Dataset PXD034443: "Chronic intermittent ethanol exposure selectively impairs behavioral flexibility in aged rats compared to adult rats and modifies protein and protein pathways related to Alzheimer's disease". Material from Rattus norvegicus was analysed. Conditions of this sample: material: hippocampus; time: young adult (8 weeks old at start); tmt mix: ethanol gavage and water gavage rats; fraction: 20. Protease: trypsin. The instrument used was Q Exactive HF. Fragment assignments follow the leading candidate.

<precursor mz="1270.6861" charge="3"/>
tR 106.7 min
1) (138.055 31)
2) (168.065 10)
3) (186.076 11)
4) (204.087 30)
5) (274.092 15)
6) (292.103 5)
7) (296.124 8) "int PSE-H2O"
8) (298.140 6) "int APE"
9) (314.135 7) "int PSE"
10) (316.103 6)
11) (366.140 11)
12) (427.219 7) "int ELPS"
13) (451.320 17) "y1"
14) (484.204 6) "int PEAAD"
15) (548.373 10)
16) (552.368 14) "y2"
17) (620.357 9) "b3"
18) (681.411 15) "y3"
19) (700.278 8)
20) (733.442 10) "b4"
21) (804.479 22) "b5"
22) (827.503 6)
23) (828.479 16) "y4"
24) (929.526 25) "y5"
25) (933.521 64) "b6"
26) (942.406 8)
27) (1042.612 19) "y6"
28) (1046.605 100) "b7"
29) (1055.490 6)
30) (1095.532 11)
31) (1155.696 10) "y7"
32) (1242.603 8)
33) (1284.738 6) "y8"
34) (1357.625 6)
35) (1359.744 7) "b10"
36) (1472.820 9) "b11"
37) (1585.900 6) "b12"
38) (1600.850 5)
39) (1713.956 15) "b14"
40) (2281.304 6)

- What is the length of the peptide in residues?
  Peptide length = 30 residues.

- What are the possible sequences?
  [TMTpro]-VTDLAELPSEILGAPEAADTDLEILTFETK[TMTpro]
Probability correct: 99%

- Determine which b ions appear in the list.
  b3, b4, b5, b6, b7, b10, b11, b12 and b14.